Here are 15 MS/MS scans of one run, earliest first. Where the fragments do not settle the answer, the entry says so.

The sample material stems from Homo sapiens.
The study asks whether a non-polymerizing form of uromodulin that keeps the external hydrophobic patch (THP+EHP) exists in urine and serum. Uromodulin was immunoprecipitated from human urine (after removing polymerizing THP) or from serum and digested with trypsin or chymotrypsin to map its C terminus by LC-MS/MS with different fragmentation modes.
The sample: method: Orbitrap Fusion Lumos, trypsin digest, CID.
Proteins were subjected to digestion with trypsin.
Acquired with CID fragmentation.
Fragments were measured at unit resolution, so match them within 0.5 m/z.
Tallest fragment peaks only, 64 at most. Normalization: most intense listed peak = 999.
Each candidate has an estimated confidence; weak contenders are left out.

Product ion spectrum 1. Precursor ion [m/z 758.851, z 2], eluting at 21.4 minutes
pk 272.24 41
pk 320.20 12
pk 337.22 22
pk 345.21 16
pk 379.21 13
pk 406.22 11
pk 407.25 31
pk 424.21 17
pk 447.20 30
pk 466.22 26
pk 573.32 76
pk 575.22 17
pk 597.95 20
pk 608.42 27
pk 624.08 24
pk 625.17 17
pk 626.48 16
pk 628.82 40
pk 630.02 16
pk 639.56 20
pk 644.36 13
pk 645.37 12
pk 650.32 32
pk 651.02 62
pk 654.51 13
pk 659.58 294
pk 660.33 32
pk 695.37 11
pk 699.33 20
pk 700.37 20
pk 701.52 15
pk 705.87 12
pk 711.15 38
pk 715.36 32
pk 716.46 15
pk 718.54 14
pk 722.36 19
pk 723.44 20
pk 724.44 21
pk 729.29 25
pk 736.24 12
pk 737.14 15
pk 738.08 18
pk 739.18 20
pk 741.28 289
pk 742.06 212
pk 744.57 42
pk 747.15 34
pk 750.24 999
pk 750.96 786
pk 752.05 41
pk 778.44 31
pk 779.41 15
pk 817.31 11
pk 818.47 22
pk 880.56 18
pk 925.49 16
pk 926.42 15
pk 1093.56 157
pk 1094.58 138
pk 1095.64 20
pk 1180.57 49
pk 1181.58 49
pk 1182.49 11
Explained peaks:
mz,ion
778.44,y6
1093.56,y9
1180.57,y10
659.58,y11++
337.22,b3
407.25,b4-NH3
750.24,parent-H2O++
779.41,y6 iso1
1094.58,y9 iso1
Top hit: QAHSPAFSC(cam)EQVR
Reliability: favoured, 75%

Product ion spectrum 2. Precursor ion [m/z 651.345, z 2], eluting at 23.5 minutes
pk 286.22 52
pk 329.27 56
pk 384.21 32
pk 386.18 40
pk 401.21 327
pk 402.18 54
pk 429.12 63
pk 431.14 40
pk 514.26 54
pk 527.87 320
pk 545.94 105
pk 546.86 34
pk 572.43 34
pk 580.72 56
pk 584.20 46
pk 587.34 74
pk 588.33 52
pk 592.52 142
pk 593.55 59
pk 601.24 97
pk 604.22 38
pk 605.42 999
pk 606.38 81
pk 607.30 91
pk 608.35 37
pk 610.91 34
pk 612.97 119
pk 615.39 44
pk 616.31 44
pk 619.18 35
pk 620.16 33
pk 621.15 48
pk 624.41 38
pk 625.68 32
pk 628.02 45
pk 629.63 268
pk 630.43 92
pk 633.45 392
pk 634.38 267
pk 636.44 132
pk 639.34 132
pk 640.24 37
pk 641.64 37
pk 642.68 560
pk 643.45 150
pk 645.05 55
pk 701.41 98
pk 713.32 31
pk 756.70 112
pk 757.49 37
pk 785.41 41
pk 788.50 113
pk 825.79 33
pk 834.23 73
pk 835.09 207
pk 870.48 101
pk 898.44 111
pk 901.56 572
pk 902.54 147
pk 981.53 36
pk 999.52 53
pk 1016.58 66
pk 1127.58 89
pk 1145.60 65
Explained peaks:
mz,ion
701.41,y6
788.50,y7
901.56,y8
1016.58,y9
1145.60,y10
401.21,b3
514.26,b4
601.24,b5
785.41,b7
898.44,b8
1127.58,b10
386.18,y3-H2O
587.34,y5-NH3
384.21,b3-NH3
584.20,b5-NH3
981.53,b9-H2O
870.48,a8
642.68,parent-H2O++
402.18,b3 iso1
902.54,y8 iso1
Top hit: REDLSPSITQR
Reliability: secure, 99%
Matched intensity: 36% | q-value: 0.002 | Species: Homo sapiens

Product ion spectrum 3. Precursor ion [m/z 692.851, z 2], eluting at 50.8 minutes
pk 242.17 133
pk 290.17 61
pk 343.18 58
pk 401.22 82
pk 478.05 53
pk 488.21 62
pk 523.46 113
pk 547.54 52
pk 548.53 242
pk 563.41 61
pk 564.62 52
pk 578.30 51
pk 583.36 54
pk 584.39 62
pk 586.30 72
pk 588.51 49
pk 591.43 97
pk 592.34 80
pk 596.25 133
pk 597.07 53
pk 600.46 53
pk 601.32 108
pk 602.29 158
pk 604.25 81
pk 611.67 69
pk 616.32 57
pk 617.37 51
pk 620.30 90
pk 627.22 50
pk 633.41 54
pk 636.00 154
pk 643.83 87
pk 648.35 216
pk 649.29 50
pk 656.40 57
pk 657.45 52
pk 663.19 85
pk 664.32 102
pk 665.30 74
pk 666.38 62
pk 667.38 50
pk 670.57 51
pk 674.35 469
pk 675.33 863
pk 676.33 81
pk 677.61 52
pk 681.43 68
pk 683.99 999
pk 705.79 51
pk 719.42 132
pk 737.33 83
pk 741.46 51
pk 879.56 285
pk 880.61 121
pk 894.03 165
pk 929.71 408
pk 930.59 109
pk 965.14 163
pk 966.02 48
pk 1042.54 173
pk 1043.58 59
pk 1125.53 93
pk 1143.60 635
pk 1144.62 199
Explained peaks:
mz,ion
591.43,y5
719.42,y7
879.56,y8
1042.54,y9
1143.60,y10
242.17,b2
343.18,b3
737.33,b6
1125.53,b10
488.21,b4-H2O
648.35,y6 or b5-H2O
683.99,parent-H2O++
880.61,y8 iso1
1043.58,y9 iso1
1144.62,y10 iso1
Top hit: IQTYC(cam)AGPAYLK
Reliability: secure, 99%
Matched intensity: 38% | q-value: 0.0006 | Species: Homo sapiens

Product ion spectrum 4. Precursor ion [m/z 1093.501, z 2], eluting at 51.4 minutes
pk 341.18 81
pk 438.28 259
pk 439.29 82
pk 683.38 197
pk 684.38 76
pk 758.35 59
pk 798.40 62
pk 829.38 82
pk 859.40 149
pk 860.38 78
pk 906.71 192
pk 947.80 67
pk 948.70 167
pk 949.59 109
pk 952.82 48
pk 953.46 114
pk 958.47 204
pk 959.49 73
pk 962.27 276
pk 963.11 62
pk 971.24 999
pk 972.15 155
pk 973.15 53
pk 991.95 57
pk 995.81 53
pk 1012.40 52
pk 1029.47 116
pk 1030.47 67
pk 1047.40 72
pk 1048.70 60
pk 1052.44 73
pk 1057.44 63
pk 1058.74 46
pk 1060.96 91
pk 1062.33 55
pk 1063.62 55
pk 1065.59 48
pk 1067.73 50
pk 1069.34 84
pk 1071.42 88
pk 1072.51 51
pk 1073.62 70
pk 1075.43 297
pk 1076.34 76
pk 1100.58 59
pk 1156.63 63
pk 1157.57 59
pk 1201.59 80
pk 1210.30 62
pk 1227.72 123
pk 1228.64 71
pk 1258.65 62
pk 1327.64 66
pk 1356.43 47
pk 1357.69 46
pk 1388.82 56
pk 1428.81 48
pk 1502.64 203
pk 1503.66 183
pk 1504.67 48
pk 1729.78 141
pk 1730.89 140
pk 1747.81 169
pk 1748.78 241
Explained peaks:
mz,ion
341.18,y3
438.28,y4
683.38,y7
798.40,y8
1156.63,y12
1227.72,y13
906.71,y18++
971.24,y19++
1030.47,b9
1388.82,b13
1503.66,b14
1748.78,b17
1012.40,b9-H2O
439.29,y4 iso1
684.38,y7 iso1
1228.64,y13 iso1
1504.67,b14 iso1
Top hit: (carb)-SDEREVAEAATGEDASSPPPK
Reliability: favoured, 80%

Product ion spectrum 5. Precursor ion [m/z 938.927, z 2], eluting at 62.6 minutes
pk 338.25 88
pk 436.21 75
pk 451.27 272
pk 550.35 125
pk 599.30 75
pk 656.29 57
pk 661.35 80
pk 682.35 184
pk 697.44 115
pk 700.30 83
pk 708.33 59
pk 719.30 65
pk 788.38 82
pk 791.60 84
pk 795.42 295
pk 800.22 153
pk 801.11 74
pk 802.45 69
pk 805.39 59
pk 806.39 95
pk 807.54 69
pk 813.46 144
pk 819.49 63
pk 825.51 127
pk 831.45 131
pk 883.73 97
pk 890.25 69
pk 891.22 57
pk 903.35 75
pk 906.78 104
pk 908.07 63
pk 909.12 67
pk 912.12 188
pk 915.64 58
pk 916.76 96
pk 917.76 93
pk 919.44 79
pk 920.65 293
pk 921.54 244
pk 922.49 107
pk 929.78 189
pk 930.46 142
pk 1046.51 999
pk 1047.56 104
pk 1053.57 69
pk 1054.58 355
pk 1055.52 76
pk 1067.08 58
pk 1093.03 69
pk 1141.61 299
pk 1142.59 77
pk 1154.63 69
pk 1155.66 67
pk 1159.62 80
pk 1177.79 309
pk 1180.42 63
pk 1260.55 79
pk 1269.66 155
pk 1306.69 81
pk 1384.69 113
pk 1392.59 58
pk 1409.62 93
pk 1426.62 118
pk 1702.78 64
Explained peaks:
mz,ion
338.25,y2
451.27,y3
550.35,y4
697.44,y5
825.51,y6
1054.58,y8
1141.61,y9
1269.66,y10
1384.69,y11
1180.42,b10
1426.62,b12
1702.78,b14
791.60,y13-H2O++
719.30,b6-NH3
805.39,b7-H2O
806.39,b7-NH3
919.44,b8-H2O
1409.62,b12-NH3
708.33,a6
929.78,parent-H2O++
1055.52,y8 iso1
1142.59,y9 iso1
Top hit: YNSQN(deam)QSNN(deam)QFVLYR
Reliability: uncertain, 45%
Alternative assignments: YNSQN(deam)QSN(deam)NQFVLYR, outside chance, 35%
Too few site-determining ions to place the modification firmly.

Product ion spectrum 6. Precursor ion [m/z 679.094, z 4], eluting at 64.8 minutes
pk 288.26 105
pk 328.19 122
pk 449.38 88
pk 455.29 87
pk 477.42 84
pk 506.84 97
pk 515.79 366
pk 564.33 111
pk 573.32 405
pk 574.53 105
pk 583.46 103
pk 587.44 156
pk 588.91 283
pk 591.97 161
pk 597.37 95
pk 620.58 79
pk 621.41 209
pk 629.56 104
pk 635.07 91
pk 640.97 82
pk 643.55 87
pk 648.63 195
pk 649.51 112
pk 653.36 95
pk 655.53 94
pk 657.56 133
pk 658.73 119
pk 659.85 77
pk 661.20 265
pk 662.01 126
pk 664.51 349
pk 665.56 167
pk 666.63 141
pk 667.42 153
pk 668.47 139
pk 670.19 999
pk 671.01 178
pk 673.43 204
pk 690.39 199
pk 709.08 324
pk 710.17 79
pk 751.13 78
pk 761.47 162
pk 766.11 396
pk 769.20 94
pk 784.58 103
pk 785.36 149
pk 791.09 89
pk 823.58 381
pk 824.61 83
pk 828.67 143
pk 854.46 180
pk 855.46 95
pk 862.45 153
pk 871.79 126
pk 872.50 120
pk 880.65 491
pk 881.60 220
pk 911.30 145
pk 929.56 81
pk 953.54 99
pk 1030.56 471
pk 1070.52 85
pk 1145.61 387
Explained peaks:
mz,ion
621.41,y5
673.43,y11++
709.08,y12++
766.11,y13++
823.58,y14++
880.65,y15++
587.44,y15+++
620.58,y16+++
455.29,b4
583.46,b5
854.46,b8
953.54,b9
477.42,b9++
591.97,b11++
664.51,b6-H2O
665.56,b6-H2O iso1
855.46,b8 iso1
Top hit: KVNIQVGDVNDNAPTFHNQPYSVR with an M+1 precursor
Reliability: secure, 99%
Matched intensity: 31% | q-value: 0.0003 | Species: Homo sapiens

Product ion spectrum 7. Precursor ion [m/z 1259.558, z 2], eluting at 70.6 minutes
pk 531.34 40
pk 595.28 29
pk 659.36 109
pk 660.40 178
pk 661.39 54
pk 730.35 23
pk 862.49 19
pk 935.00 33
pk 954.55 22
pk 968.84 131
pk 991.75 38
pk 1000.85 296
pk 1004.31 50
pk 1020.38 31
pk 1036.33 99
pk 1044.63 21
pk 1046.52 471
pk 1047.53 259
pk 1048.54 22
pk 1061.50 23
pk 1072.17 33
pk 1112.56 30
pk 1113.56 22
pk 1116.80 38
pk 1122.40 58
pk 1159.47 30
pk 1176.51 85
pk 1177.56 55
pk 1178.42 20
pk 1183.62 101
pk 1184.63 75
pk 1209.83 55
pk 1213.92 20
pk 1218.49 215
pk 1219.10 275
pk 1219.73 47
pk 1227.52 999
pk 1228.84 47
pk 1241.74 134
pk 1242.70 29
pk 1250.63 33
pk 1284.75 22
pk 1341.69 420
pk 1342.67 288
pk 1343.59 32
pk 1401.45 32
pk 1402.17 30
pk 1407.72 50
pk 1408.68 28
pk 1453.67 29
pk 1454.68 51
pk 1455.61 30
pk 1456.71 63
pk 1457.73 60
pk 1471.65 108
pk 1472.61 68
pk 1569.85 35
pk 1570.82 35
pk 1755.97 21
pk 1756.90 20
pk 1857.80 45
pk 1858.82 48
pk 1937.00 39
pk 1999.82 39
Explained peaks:
mz,ion
531.34,y5
660.40,y6
862.49,y8
1046.52,y10
1183.62,y11
1284.75,y12
1341.69,y13
1456.71,y14
1569.85,y15
1755.97,y16
1999.82,y18
1000.85,y18++
1036.33,y19++
1061.50,b9
1176.51,b10
1471.65,b13
1857.80,b17
1159.47,b10-NH3
1453.67,b13-H2O
1454.68,b13-NH3
661.39,y6 iso1
1047.53,y10 iso1
1177.56,b10 iso1
1184.63,y11 iso1
1342.67,y13 iso1
1455.61,b13-NH3 iso1
1457.73,y14 iso1
1472.61,b13 iso1
1570.82,y15 iso1
1756.90,y16 iso1
1858.82,b17 iso1
Top hit: C(cam)NTAAPM(ox)WLN(deam)GTHPSSDEGIVSR with an M+1 precursor
Reliability: favoured, 70%

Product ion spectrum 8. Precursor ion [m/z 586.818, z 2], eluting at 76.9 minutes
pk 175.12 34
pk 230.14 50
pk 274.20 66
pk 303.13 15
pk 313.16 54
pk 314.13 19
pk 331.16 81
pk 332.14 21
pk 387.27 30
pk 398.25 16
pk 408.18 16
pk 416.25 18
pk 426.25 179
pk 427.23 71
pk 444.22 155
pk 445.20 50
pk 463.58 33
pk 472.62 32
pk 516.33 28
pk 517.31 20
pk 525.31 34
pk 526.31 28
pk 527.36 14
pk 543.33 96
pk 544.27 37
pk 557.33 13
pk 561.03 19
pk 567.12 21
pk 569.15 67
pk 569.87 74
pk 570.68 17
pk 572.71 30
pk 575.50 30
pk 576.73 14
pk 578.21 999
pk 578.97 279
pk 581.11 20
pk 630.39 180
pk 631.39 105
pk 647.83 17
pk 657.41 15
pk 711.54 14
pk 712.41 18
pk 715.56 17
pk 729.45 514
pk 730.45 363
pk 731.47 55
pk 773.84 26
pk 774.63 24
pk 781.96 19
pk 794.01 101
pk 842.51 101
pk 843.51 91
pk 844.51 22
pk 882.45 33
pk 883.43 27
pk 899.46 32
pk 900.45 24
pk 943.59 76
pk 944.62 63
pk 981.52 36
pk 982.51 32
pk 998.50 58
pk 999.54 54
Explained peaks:
mz,ion
175.12,y1
274.20,y2
387.27,y3
516.33,y4
630.39,y5
729.45,y6
842.51,y7
943.59,y8
230.14,b2
331.16,b3
444.22,b4
543.33,b5
899.46,b8
998.50,b9
313.16,b3-H2O
426.25,b4-H2O
525.31,b5-H2O
882.45,b8-NH3
981.52,b9-NH3
303.13,a3
578.21,parent-H2O++
445.20,b4 iso1
544.27,b5 iso1
Top hit: NN(deam)TIVNELVR
Reliability: favoured, 80%
Alternative assignments: N(deam)NTIVNELVR, outside chance, 20%
Too few site-determining ions to place the modification firmly.
Species: Homo sapiens

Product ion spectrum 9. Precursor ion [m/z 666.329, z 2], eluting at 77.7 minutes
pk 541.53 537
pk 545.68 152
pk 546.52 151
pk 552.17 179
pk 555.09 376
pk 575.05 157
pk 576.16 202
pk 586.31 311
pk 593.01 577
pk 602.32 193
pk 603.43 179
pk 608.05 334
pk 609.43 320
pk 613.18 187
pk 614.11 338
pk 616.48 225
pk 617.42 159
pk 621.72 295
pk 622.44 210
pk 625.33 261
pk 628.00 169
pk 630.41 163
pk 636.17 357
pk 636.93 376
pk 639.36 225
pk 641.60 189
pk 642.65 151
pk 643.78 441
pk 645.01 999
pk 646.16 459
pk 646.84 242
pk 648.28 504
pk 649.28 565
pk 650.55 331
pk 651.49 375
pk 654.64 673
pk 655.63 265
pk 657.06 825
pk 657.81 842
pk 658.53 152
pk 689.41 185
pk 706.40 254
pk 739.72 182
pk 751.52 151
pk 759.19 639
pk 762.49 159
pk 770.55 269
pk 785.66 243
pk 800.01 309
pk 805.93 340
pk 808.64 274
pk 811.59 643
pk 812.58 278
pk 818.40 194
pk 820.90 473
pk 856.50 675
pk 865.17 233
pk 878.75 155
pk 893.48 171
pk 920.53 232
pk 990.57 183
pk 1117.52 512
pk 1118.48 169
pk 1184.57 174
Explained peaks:
mz,ion
576.16,y4
689.41,y5
818.40,y6
1117.52,y9
893.48,b8
1184.57,b10
625.33,b6-H2O
657.06,parent-H2O++
1118.48,y9 iso1
Top hit: TIADLELHYQE
Reliability: secure, 98%
Matched intensity: 13% | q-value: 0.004 | Species: Homo sapiens

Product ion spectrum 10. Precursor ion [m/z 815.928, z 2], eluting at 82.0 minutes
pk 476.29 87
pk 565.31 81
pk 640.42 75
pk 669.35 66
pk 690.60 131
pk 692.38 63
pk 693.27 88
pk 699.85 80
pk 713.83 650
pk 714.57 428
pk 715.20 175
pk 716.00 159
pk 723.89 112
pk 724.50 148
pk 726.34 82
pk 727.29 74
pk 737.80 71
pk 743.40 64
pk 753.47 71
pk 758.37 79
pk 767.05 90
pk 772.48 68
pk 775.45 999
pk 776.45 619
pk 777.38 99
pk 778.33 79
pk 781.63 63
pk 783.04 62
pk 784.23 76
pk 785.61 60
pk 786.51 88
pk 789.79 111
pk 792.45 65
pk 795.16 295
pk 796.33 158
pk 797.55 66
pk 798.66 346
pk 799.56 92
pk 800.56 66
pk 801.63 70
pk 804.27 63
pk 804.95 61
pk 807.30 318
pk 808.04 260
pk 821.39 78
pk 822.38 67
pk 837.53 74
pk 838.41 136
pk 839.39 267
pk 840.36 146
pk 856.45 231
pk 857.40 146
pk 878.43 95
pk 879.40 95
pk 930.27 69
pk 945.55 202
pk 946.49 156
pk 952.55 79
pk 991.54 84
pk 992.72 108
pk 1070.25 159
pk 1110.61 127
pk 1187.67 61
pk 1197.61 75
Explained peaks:
mz,ion
565.31,y5
775.45,y7
945.55,y9
1187.67,y11
723.89,y14++
743.40,b8
856.45,b9
1197.61,b12
758.37,y7-NH3
669.35,b7-NH3
726.34,b8-NH3
838.41,b9-H2O
839.39,b9-NH3
807.30,parent-H2O++
776.45,y7 iso1
840.36,b9-NH3 iso1
857.40,b9 iso1
946.49,y9 iso1
Top hit: LASGDNQGIPIMSSIK
Reliability: probable, 90%
Matched intensity: 40% | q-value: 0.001 | Species: Homo sapiens

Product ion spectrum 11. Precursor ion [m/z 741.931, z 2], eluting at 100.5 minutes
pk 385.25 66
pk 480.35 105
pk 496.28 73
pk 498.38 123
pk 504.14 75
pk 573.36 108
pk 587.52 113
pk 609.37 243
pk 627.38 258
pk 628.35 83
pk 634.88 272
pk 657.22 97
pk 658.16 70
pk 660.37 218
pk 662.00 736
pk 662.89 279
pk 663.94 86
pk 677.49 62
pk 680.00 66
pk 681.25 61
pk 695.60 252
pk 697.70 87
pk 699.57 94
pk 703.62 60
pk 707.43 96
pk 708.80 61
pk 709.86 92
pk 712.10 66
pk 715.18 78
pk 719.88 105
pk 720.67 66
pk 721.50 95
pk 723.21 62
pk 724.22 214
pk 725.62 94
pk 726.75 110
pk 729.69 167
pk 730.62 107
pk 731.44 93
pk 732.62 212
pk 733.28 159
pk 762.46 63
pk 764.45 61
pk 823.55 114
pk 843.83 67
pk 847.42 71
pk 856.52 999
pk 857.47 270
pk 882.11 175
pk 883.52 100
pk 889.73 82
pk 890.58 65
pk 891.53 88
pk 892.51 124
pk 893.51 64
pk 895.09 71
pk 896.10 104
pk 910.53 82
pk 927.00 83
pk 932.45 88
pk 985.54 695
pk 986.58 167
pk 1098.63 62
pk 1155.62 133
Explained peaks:
mz,ion
573.36,y5
660.37,y6
856.52,y8
985.54,y9
1098.63,y10
1155.62,y11
634.88,y12++
385.25,b4
498.38,b5
627.38,b6
823.55,b8
910.53,b9
480.35,b5-H2O
609.37,b6-H2O
892.51,b9-H2O
628.35,b6 iso1
857.47,y8 iso1
986.58,y9 iso1
Top hit: LTLGIEPVSPTSLR
Reliability: secure, 99%
Matched intensity: 44% | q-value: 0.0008 | Species: Homo sapiens

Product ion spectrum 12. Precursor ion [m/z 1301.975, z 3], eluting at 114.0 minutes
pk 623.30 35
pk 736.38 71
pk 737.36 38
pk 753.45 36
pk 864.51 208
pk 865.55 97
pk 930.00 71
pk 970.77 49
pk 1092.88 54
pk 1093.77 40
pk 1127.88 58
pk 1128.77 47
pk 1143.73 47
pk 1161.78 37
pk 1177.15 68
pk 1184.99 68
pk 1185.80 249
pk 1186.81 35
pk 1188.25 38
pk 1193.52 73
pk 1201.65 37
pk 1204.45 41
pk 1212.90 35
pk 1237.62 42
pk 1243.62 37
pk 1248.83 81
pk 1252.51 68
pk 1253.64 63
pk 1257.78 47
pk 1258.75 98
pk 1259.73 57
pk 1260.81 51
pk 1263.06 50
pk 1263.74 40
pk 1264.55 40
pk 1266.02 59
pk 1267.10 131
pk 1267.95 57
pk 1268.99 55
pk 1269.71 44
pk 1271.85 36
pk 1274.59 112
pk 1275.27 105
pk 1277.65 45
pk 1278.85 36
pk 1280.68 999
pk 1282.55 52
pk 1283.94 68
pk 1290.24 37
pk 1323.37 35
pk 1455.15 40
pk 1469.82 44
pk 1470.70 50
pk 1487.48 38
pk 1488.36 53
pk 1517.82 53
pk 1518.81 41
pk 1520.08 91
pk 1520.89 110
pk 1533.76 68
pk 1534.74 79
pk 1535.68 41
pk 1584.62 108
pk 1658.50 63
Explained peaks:
mz,ion
753.45,y6
1201.65,y10
1533.76,y13
1520.08,y27++
623.30,b5
864.51,b7
1258.75,b22++ or y11
865.55,b7 iso1
Top hit: REHSLIKPYQGVGSSSMPLWDFQGSTM(ox)LTSQYVR with an M+2 precursor
Reliability: favoured, 75%
Alternative assignments: REHSLIKPYQGVGSSSM(ox)PLWDFQGSTMLTSQYVR with an M+2 precursor, outside chance, 10%
Too few site-determining ions to place the modification firmly.
Species: Homo sapiens

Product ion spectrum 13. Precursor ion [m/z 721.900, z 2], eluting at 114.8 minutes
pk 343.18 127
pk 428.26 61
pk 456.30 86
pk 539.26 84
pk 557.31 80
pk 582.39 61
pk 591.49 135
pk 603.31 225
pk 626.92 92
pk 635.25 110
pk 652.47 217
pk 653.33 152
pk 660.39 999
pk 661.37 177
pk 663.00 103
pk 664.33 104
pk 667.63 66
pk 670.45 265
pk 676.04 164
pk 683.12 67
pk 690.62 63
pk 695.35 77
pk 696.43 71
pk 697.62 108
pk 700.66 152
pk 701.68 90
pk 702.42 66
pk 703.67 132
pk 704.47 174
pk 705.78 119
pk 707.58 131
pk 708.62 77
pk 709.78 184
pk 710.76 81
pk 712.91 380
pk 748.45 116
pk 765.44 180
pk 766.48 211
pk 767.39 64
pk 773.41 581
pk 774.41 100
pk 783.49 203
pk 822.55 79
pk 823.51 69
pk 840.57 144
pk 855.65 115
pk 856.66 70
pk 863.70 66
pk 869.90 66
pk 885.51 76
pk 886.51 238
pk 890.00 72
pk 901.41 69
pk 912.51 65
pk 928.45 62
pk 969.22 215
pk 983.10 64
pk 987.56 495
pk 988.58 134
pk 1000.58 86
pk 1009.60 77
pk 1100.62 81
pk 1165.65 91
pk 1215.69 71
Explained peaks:
mz,ion
603.31,y5
660.39,y6
773.41,y7
886.51,y8
987.56,y9
1100.62,y10
1215.69,y11
343.18,b3
456.30,b4
557.31,b5
670.45,b6
783.49,b7
840.57,b8
1165.65,b11
539.26,b5-H2O
652.47,b6-H2O
765.44,b7-H2O
766.48,b7-NH3
822.55,b8-H2O
428.26,a4
712.91,parent-H2O++
661.37,y6 iso1
767.39,b7-NH3 iso1
774.41,y7 iso1
988.58,y9 iso1
Top hit: LNN(deam)ITIIGPLDMK
Reliability: favoured, 75%
Alternative assignments: LN(deam)NITIIGPLDMK, outside chance, 20%
Too few site-determining ions to place the modification firmly.
Species: Homo sapiens

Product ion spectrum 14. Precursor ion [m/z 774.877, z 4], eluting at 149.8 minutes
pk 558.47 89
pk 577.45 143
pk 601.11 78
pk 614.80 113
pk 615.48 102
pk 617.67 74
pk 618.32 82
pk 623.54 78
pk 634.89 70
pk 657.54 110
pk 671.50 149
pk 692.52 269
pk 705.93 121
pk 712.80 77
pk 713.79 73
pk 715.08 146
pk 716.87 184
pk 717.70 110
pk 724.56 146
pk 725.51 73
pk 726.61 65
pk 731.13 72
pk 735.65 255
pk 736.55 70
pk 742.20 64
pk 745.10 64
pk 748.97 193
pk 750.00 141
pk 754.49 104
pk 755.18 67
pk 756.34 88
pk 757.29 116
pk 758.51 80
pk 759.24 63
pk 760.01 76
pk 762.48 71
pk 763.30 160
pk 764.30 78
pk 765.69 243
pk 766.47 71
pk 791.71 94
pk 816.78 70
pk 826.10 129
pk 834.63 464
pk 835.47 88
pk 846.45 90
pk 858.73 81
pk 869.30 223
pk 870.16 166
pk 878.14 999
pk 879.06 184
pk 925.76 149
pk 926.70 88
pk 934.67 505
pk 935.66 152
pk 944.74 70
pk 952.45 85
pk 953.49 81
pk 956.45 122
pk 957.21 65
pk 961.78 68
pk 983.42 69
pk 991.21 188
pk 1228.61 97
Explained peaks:
mz,ion
846.45,y7
983.42,y8
577.45,y10++
634.89,y11++
692.52,y12++
748.97,y13++
834.63,y15++
878.14,y16++
934.67,y17++
991.21,y18++
724.56,b6
952.45,b8
558.47,b9++
1228.61,b10
614.80,b10++
671.50,b11++
715.08,b12++
757.29,y6-H2O
725.51,b6 iso1
Top hit: FKYGDLPMYIISNGIDDGLHAEDDQLR with an M+1 precursor
Reliability: secure, 98%
Matched intensity: 46% | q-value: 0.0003 | Species: Homo sapiens

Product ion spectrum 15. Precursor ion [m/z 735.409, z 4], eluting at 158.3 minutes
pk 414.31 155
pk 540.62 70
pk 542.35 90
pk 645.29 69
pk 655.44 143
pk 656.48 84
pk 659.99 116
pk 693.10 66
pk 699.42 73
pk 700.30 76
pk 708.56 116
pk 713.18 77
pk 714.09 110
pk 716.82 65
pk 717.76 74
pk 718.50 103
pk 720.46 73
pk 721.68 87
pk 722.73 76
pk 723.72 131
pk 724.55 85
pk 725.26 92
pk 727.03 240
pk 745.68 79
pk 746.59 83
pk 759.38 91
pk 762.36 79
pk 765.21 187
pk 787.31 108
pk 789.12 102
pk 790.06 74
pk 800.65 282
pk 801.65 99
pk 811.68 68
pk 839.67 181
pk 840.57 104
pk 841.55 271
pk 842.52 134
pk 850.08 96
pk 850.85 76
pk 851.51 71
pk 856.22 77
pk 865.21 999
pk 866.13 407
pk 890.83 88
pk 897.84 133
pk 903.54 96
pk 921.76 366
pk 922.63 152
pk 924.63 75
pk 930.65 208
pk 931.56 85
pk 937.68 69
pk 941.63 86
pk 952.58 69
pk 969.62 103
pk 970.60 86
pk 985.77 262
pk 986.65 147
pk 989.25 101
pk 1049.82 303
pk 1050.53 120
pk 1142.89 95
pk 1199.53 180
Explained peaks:
mz,ion
414.31,y4
542.35,y5
655.44,y6
841.55,y7
969.62,y8
708.56,b12++
765.21,b13++
800.65,b14++
865.21,b15++
921.76,b16++
985.77,b17++
1049.82,b18++
1142.89,b19++
1199.53,b20++
952.58,y8-NH3
699.42,b12-H2O++
890.83,y23+++ or y15-NH3++
842.52,y7 iso1
Top hit: LRN(deam)VSWATGRSWLAELQQWLKPGLK
Reliability: probable, 85%
Matched intensity: 45% | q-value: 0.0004 | Species: Homo sapiens